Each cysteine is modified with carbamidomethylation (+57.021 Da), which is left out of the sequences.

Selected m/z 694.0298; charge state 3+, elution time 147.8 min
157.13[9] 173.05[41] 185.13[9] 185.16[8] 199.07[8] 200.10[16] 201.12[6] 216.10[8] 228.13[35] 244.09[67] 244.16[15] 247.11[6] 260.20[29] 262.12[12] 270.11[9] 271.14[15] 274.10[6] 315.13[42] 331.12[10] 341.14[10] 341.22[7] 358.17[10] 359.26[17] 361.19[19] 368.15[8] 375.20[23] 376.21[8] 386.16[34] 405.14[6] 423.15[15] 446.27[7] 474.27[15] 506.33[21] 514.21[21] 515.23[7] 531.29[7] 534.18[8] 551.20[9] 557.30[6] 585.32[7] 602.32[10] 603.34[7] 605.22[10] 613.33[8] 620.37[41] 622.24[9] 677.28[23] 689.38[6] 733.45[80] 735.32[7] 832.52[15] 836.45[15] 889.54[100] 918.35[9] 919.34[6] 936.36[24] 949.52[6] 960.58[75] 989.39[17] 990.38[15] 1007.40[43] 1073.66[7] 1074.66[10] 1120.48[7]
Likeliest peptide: DGAAAQYGSDAIAGVLNFVLK
Estimated probability: 99%
Modified residues: none; Error: +1.9 ppm; Matched intensity: 80%; Measured neutral mass: 2079.068 Da; Residues the ladder does not order: D1-G2, Q6-Y7, G8-D10, L20-K21
Peak identities:
m/z 260.20: y2
m/z 359.26: y3
m/z 506.33: y4
m/z 620.37: y5
m/z 733.45: y6
m/z 832.52: y7
m/z 889.54: y8
m/z 960.58: y9
m/z 1073.66: y10
m/z 173.05: b2
m/z 244.09: b3
m/z 315.13: b4
m/z 386.16: b5
m/z 677.28: b7
m/z 936.36: b10
m/z 1007.40: b11
m/z 1120.48: b12
m/z 603.34: y5-NH3
m/z 368.15: b5-H2O
m/z 918.35: b10-H2O
m/z 919.34: b10-NH3
m/z 989.39: b11-H2O
m/z 990.38: b11-NH3
m/z 216.10: a3
m/z 358.17: a5
m/z 157.13: internal AI-CO
m/z 185.13: internal AI
m/z 200.10: internal AQ
m/z 228.13: internal LN
m/z 262.12: internal NF
m/z 271.14: internal AAQ
m/z 274.10: internal SDA
m/z 331.12: internal GSDA
m/z 341.22: internal IAGV
m/z 361.19: internal NFV
m/z 375.20: internal LNF
m/z 423.15: internal YGSD
m/z 474.27: internal VLNF

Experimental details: Proteins were proteolysed with trypsin. Which instrument? Q Exactive.